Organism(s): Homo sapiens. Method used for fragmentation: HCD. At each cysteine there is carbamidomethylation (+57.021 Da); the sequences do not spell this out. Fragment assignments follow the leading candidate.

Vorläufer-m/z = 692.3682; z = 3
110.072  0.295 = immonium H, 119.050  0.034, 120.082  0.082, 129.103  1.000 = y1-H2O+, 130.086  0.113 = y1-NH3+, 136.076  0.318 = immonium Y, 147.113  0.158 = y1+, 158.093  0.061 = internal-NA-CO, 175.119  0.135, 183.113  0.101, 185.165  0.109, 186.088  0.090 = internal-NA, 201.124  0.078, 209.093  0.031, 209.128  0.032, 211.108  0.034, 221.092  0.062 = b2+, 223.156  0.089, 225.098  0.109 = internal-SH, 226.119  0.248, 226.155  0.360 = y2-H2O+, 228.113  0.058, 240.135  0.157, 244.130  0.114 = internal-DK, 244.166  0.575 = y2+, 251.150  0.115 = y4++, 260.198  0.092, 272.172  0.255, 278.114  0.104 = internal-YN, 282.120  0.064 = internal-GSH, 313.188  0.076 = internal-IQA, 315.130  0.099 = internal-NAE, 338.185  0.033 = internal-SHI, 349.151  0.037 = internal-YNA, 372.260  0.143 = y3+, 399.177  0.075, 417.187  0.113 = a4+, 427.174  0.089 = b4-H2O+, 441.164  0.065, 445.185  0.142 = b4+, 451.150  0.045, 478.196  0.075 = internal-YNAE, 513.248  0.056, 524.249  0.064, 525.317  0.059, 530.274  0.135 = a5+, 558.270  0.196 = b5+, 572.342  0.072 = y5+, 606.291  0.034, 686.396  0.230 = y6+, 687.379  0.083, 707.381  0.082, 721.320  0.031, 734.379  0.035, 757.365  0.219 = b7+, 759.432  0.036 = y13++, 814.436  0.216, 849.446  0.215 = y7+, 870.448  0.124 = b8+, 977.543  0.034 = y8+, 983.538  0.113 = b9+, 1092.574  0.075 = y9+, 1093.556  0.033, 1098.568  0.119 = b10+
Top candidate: YGSHIQALLDKYNAEKPK
Posterior probability: 99%
Elemental formula: C94H147N25O28
Intensity explained: 71%
Bonds covered: 14 of 17
Neutral mass: 2074.083 Da
Stretches of unproven order: Y1-G2, S3-H4, Q6-A7